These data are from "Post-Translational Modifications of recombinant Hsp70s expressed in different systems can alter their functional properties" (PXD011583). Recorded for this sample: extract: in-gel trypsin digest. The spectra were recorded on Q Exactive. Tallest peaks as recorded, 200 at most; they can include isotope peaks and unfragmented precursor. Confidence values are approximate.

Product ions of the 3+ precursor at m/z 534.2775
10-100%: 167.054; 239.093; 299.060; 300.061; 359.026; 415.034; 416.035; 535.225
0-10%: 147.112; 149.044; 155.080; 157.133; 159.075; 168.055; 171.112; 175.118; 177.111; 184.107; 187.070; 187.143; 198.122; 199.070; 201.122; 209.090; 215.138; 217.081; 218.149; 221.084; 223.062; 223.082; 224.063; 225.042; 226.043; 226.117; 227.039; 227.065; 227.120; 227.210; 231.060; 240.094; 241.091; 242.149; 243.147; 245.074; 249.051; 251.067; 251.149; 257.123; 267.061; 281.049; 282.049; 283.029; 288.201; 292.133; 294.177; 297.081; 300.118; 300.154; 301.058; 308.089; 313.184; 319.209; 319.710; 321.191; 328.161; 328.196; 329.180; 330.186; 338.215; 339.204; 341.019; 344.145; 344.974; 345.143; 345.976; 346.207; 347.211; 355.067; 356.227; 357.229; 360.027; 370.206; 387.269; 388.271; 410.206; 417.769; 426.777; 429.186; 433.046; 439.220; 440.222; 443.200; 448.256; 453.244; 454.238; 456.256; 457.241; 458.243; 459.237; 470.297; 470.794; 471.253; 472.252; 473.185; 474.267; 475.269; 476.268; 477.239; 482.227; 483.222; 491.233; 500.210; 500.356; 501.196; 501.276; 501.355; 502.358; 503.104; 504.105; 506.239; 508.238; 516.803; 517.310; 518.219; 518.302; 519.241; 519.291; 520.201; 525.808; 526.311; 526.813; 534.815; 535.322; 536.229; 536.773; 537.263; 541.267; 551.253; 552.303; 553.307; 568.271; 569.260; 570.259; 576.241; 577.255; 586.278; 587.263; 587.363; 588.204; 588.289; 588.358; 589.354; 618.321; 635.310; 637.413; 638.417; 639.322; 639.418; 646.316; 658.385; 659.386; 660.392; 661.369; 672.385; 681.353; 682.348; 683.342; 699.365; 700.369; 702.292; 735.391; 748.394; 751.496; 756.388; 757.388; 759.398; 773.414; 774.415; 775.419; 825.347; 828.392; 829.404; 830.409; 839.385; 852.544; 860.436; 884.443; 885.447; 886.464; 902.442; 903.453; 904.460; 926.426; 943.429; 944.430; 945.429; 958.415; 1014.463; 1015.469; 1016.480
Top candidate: unidentified
Observed mass: 1599.811 Da